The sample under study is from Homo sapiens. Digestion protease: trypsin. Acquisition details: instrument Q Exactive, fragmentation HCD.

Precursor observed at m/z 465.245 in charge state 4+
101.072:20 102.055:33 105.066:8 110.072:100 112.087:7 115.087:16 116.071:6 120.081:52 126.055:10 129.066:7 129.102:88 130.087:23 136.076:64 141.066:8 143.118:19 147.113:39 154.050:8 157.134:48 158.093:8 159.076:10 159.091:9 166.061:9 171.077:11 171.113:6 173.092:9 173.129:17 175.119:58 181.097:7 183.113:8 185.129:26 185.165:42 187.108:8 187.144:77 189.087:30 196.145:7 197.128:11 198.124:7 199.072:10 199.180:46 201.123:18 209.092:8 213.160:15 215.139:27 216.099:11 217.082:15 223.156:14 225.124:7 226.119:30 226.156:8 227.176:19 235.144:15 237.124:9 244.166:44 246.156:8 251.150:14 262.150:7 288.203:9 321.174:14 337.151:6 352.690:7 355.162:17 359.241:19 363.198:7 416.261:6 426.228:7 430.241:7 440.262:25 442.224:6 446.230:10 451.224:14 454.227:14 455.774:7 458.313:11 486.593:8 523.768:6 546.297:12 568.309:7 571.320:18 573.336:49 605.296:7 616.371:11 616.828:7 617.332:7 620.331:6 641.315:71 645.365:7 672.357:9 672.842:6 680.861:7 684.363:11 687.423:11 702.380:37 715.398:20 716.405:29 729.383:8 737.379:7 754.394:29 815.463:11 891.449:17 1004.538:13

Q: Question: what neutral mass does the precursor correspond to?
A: 1856.951 Da, obtained as 4 × (m/z − 1.00728).

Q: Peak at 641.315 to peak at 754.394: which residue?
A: The residue mass of leucine or isoleucine (L/I) is 113.084, which matches the gap of 113.079.

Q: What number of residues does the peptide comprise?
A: Its length is 17 residues.

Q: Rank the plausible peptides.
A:
1) LASEPQEVLHIGSAHNR (very high)

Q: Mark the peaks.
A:
- imm. H, 110.072
- y6, 641.315
- y1, 175.119
- a2, 157.134
- a3, 244.166
- imm. E, 102.055
- y7, 754.394
- b2, 185.129
- imm. Q, 101.072
- y8, 891.449
- internal EPQ, 355.162
- internal PQEV, 454.227
- y9, 1004.538
- internal GSA, 216.099
- y8^2, 446.230
- b13-18^2, 672.357
- y13^3, 486.593
- y13^2, 729.383
- y1-17, 158.093
- imm. R-17, 112.087
- y11^2+i, 617.332
- y11^2, 616.828
- y7-17, 737.379
- y12^2, 680.861
- y3, 426.228
- b13-17^2, 672.842
- internal EPQ-18, 337.151